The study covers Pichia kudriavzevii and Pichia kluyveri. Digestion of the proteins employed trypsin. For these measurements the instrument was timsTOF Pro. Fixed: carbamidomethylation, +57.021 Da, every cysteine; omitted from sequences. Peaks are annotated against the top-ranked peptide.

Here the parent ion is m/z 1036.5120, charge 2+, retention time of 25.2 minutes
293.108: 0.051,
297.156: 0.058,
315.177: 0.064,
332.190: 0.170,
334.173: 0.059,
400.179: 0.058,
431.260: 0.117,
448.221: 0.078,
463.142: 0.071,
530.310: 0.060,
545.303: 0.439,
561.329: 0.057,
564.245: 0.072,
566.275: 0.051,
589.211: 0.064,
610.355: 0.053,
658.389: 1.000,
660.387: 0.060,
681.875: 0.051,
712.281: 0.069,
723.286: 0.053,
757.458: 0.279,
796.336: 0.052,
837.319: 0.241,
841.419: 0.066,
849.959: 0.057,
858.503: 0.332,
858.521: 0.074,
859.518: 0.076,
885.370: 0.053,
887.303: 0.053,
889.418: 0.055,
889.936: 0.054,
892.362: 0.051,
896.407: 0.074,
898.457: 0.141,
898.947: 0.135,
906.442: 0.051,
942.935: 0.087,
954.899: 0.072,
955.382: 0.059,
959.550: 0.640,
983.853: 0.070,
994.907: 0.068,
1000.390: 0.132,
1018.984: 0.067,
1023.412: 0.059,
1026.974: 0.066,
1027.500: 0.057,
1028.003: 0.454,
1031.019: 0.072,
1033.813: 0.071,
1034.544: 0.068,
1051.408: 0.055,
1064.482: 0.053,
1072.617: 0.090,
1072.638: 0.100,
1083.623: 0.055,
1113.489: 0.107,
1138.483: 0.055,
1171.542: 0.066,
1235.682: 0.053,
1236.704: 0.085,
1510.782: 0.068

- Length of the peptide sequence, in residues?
  18 amino acid residues.

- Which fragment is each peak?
  332.19 y3 +ANK | 431.26 y4 +V | 545.30 y5 +N | 658.39 y6 +L | 757.46 y7 +V | 858.50 y8 +T | 959.55 y9 +T | 1072.64 y10 +L | 1235.68 y11 +Y | 334.17 b3 +IYG | 448.22 b4 +N | 723.29 b6 +DC | 837.32 b7 +N | 1000.39 b8 +Y | 889.42 y16-H2O(2+) | 889.94 y16-NH3(2+) | 1027.50 precursor-H2O(2+) | 1028.00 precursor-NH3(2+)

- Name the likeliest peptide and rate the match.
  IYGNDCNYLTTVLNVANK, high

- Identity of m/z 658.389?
  Identity of m/z 658.389: y6 - the last 6 residues (LNVANK), charge 1+.

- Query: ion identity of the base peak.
  That peak, m/z 658.389, is y6: the last 6 residues (LNVANK), charge 1+.

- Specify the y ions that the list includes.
  y3, y4, y5, y6, y7, y8, y9, y10 and y11.